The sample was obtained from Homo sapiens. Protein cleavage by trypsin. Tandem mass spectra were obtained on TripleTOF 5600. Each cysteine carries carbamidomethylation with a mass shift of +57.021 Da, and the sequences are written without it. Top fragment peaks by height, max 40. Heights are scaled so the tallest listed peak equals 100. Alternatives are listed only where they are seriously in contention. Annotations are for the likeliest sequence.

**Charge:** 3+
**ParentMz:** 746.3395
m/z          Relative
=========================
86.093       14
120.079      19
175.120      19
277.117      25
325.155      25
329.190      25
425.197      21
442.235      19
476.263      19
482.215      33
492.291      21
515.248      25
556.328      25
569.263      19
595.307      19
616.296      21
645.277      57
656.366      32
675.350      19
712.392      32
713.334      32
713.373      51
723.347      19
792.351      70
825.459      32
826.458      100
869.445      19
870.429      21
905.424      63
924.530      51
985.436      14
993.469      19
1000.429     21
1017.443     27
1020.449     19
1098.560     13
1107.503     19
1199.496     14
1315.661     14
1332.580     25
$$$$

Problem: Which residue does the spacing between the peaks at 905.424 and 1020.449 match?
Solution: Difference 115.025, in line with aspartate (D) (residue mass 115.027).

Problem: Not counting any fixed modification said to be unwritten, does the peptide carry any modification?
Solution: Modifications to report: none.

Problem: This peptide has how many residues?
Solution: It has 18 residues.

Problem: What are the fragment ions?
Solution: 86.093: imm L/I; 120.079: imm F; 175.120: y1; 482.215: y3; 515.248: b5; 616.296: internal-PEFEL; 645.277: y4; 792.351: y5; 905.424: y6; 1000.429: b9-NH3; 1017.443: b9; 1020.449: y7; 1107.503: y8; 1332.580: b12

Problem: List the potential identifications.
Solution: ALDNTPEFELSDIFYFCR
Reliability: 99%
Close rivals: nothing close

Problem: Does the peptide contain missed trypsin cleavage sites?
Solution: There are none.

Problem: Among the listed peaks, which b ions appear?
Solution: b5, b9 and b12.